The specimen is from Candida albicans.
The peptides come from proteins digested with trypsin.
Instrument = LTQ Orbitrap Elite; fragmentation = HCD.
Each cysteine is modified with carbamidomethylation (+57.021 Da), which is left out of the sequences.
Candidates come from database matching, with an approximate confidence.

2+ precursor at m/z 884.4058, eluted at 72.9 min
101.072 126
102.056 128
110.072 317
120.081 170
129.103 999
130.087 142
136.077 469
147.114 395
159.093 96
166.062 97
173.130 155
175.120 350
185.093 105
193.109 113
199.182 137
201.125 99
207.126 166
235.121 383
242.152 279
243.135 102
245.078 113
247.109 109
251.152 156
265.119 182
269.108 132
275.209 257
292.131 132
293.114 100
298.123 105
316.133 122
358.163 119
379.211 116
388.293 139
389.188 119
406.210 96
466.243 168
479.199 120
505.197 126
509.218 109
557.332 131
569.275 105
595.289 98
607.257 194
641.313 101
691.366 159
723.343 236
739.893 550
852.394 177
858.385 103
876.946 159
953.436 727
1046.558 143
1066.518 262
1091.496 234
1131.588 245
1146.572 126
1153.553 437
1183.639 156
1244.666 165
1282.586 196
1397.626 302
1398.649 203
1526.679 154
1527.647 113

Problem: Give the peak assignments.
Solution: y1 +R (175.120), y3 +GF (379.211), y4 +S (466.243), y5 +E (595.289), y6 +Q (723.343), y7 +E (852.394), y8 +T (953.436), y9 +I (1066.518), y10 +S (1153.553), y11 +E (1282.586), y12 +D (1397.626), y13 +E (1526.679), b3 +GAI (242.152), a2 (101.072), internal-SGF (292.131), internal-IED (358.163), imm. E (102.056), imm. F (120.081)

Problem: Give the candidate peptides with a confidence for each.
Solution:
1. GAIEDESITEQESGFR, almost certain, 99%